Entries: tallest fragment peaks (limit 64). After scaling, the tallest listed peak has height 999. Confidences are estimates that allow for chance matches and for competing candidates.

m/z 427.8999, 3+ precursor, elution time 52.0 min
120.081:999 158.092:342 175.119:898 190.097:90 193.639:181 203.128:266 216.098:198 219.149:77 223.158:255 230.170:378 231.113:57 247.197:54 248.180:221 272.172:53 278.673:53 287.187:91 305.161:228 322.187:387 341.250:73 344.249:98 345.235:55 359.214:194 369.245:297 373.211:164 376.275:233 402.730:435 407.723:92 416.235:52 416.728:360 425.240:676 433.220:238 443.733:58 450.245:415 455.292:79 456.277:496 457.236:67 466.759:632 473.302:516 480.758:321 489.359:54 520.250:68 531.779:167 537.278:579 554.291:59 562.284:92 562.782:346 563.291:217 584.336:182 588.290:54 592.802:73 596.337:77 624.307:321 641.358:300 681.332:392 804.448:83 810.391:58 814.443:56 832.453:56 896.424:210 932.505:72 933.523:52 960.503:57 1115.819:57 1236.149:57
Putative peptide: [TMT6plex]-RSQGSSQFR
ID confidence: confident, 99%
Formula: C50[13C]4H89N18[15N]O17
Cleavages seen: 8 of 8
From protein: Serine/threonine-protein phosphatase 2A 56 kDa regulatory subunit alpha isoform (PPP2R5A, Q15172)
Protein positions: 37-45
Protein's organism: Homo sapiens
Precursor neutral mass: 1280.678 Da
Residues the ladder does not order: none
What each peak is: {"120.08": "F immonium", "158.09": "y1-NH3", "175.12": "y1", "193.64": "b1(2+)", "216.10": "SQ internal", "230.17": "tag ion", "305.16": "y2-NH3", "322.19": "y2", "373.21": "b5(2+)", "407.72": "b6-H2O(2+)", "416.73": "b6(2+)", "433.22": "y3-NH3", "450.25": "y3", "455.29": "b2-H2O", "456.28": "b2-NH3", "473.30": "b2", "480.76": "b7(2+)", "520.25": "y4-NH3", "537.28": "y4", "554.29": "b8(2+)", "584.34": "b3-NH3", "624.31": "y5", "641.36": "b4-NH3", "681.33": "y6", "804.45": "a6", "814.44": "b6-H2O", "832.45": "b6", "896.42": "y8", "932.51": "a7", "960.50": "b7"}

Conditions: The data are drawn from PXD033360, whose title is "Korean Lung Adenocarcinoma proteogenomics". Sampled organism(s): Homo sapiens. Conditions of this sample: material: lung tissue; clinical group: never-smoker lung adenocarcinoma without EGFR or ALK alteration; extract: tryptic peptides, high-pH reversed-phase fraction, global proteome; fraction: 3. The protease here was trypsin. These are HCD spectra acquired on Q Exactive.